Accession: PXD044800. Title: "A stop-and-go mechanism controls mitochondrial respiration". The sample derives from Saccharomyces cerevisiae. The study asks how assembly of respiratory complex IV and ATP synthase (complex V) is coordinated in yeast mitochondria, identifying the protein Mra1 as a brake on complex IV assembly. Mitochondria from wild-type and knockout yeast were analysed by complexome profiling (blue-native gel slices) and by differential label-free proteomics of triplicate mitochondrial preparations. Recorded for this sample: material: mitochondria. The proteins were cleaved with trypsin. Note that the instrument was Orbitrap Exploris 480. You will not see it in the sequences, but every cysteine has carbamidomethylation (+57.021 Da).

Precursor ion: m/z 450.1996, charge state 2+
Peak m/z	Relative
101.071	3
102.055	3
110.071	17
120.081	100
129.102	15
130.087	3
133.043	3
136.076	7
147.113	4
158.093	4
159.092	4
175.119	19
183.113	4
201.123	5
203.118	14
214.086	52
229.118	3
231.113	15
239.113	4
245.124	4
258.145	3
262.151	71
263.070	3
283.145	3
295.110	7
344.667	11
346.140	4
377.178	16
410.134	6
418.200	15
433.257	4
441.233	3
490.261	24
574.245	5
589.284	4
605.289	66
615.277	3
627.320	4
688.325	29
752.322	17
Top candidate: FM[+15.9949]DIDSR
Confidence: 99%
PTMs: oxidation on M2 | Molecular formula: C37H58N10O14S | Monoisotopic mass: 898.3855 Da | Explained intensity: 70% | Bond coverage: 6 of 6 | Precursor neutral mass: 898.385 Da | Order taken from the database: none
Peak assignments:
F immonium	120.081
y1-NH3	158.093
y1	175.119
internal DI-CO	201.123
internal DI	229.118
b2-CH4SO	231.113
y2-NH3	245.124
y2	262.151
internal M[+15.9949]D	263.070
b2	295.110
b3-CH4SO	346.140
y3	377.178
b3	410.134
prec-CH4SO(2+)	418.200
y4	490.261
y5	605.289
y6-CH4SO	688.325
y6	752.322